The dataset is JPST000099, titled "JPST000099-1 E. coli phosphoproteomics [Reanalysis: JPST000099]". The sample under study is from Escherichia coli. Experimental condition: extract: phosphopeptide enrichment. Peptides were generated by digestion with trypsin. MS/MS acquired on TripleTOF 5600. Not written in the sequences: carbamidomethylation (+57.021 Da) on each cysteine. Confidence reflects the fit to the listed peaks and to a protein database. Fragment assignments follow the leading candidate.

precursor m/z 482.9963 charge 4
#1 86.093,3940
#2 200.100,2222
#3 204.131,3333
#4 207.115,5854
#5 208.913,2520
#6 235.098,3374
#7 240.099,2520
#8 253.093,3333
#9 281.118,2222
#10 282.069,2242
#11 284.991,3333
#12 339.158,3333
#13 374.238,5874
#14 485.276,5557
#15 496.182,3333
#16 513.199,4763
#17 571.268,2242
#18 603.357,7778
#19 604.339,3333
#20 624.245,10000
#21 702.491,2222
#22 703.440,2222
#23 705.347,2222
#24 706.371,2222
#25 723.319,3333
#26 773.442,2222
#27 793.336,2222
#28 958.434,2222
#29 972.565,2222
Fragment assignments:
y2 +GK	204.131
y4 +GL	374.238
y6 +TQ	603.357
y8 +AV	773.442
y10 +AQ	972.565
b2 +DH	253.093
b4 +NE	496.182
b5 +Q	624.245
b6 +V	723.319
y5-NH3	485.276
Imm-L/I	86.093
Top candidate: DHNEQVSFAQAVTQGLGK (0.99)
Mods: none
Monoisotopic mass: 1927.9388 Da
Bonds covered: 9 of 17
Neutral mass: 1927.956 Da
Stretches of unproven order: D1-H2, N3-E4, S7-F8, A9-Q10, A11-V12, T13-Q14, G15-L16, G17-K18